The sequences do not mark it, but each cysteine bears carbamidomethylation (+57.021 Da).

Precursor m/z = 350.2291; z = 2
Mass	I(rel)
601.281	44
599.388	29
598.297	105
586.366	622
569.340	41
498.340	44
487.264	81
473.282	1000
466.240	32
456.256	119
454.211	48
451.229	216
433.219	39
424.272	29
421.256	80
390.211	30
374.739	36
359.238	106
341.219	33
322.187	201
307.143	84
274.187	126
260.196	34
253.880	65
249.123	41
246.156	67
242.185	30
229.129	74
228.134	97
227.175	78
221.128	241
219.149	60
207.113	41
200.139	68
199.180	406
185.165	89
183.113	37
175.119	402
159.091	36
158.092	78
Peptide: IIGGIAR
P(correct): 50%
Alternatives: LIGGIAR - 50%
Peak assignments under the best match:
| m/z | ion |
|---|---|
| 175.12 | y1 |
| 246.16 | y2 |
| 359.24 | y3 |
| 473.28 | y5 |
| 586.37 | y6 |
| 227.18 | b2 |
| 341.22 | b4 |
| 158.09 | y1-NH3 |
| 229.13 | y2-NH3 |
| 456.26 | y5-NH3 |
| 569.34 | y6-NH3 |
| 199.18 | a2 |
| 228.13 | int(IGG) |

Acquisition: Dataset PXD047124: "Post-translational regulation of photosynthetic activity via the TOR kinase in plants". Derived from Nicotiana benthamiana. The digesting enzyme was trypsin. MS2 spectra: HCD, acquired on Q Exactive.